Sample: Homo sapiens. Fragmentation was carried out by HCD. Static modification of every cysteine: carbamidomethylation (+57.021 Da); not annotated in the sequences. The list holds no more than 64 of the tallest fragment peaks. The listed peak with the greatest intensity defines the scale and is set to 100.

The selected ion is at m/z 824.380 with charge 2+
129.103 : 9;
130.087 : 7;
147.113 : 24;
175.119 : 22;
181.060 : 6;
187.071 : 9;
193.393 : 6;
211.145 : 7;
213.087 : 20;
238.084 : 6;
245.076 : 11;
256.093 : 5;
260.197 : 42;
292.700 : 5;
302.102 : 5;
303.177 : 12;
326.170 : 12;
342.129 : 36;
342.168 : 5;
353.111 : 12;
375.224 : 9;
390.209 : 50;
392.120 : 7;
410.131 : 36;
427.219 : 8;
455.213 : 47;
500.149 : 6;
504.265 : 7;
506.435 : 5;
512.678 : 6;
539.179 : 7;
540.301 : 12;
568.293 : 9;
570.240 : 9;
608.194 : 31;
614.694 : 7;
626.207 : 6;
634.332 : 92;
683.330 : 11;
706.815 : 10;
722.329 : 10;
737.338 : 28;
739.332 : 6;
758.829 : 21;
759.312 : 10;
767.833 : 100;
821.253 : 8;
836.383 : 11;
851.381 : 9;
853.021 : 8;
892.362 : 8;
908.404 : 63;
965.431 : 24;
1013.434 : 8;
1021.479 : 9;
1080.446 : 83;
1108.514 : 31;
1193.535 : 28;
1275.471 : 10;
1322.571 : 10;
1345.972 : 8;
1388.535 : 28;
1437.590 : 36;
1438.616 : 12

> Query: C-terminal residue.
Residue: lysine (K).

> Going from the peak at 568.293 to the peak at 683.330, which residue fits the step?
The gap is 115.037, which matches aspartate (D), residue mass 115.027.

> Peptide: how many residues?
Number of residues: 14.

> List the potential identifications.
LPDEIDENSMEDIK, 90%

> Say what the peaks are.
129.103: y1-H2O
130.087: y1-NH3
147.113: y1
211.145: b2
213.087: int PD
245.076: int DE
260.197: y2
326.170: b3
342.129: int PDE
375.224: y3
427.219: a4
455.213: b4
504.265: y4
540.301: a5
568.293: b5
570.240: int PDEID
683.330: b6
722.329: y6
758.829: y13-H2O²⁺
759.312: y13-NH3²⁺
767.833: y13²⁺
836.383: y7
908.404: b8-H2O
965.431: y8
1013.434: b9
1080.446: y9
1193.535: y10
1322.571: y11
1388.535: b12
1437.590: y12

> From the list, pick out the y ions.
y1, y2, y3, y4, y6, y7, y8, y9, y10, y11, y12 and y13.